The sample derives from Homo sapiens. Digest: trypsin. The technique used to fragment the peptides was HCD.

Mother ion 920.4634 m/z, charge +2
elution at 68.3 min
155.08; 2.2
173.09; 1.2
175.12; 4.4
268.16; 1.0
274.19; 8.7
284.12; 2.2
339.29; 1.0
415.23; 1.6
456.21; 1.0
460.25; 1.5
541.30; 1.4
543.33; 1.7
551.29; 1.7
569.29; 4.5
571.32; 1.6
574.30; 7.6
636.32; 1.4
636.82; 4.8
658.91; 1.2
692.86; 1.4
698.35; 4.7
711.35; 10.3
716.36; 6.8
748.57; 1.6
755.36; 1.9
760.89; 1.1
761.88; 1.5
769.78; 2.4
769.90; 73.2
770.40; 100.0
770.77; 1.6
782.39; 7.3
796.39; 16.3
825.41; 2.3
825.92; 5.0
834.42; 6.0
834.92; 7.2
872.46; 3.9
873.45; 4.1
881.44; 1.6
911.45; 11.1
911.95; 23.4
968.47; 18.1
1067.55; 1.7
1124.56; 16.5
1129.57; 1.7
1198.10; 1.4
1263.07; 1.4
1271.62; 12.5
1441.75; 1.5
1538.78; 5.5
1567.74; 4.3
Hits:
1. ATEPGLFGVWAHNGEVR [99%]
Mods: none; Formula: C83H122N24O24; Cleavages seen: 14 of 16; Neutral mass: 1838.912 Da; Order not fixed by the main ion series: A1-T2, G14-E15
Fragment assignments: 155.08 -> b2-H2O, 173.09 -> b2, 175.12 -> y1, 268.16 -> internal-PGL, 274.19 -> y2, 284.12 -> b3-H2O, 415.23 -> internal-PGLF, 456.21 -> b5, 460.25 -> y4, 541.30 -> a6, 551.29 -> b6-H2O, 569.29 -> b6, 571.32 -> internal-PGLFGV, 574.30 -> y5, 636.32 -> y11^2, 692.86 -> y12^2, 698.35 -> b7-H2O, 711.35 -> y6, 716.36 -> b7, 755.36 -> b8-H2O, 760.89 -> y14-H2O^2, 769.90 -> y14^2, 770.40 -> y14^2 iso1, 782.39 -> y7, 825.41 -> y15-H2O^2, 825.92 -> y15-NH3^2, 834.42 -> y15^2, 834.92 -> y15^2 iso1, 872.46 -> b9, 911.45 -> parent-H2O^2, 911.95 -> parent-NH3^2, 968.47 -> y8, 1067.55 -> y9, 1124.56 -> y10, 1129.57 -> b11, 1271.62 -> y11, 1441.75 -> y13, 1538.78 -> y14